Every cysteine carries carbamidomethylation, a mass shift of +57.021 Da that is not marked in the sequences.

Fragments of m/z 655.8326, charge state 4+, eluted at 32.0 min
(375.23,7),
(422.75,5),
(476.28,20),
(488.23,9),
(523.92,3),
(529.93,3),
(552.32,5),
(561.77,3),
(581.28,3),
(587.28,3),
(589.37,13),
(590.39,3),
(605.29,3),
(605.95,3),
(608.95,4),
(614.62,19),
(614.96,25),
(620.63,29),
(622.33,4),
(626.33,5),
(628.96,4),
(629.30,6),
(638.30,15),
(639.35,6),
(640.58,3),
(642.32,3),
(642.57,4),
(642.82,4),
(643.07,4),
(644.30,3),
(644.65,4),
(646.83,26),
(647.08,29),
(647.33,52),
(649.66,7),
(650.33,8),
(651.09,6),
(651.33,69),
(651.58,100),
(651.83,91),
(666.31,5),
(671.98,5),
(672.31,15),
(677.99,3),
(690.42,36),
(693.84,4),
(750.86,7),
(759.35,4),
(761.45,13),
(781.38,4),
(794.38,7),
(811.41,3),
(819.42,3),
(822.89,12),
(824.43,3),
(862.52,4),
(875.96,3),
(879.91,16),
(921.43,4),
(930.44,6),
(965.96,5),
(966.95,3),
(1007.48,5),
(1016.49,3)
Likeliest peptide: DRPSGIPERFSGSNSGNTATLTISR
How sure: almost certain
Competing matches: nothing close
Modifications: none; Elemental formula: C108H178N36O40; Bonds covered: 12 of 24; Stretches of unproven order: D1-I6, P7-G12, I23-R25
Peak labels: [(375.23, "y3"), (422.75, "y8-18^2+"), (476.28, "y4"), (529.93, "b15^3+"), (589.37, "y5"), (620.63, "b18^3+"), (626.33, "b6"), (644.30, "b19^3+"), (650.33, "b12^2+"), (651.33, "parent-18^4+"), (651.58, "parent-17^4+"), (651.83, "parent-17^4+ isotope"), (677.99, "b20^3+"), (690.42, "y6"), (693.84, "b13^2+"), (750.86, "b14^2+"), (761.45, "y7"), (794.38, "b15^2+"), (822.89, "b16^2+"), (879.91, "b17^2+"), (921.43, "b18-18^2+"), (930.44, "b18^2+"), (965.96, "b19^2+"), (1007.48, "b20-18^2+"), (1016.49, "b20^2+")]

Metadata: Sample conditions: run type: standard. Fragmentation was done with HCD. No biological sample was used; the peptides were synthesised.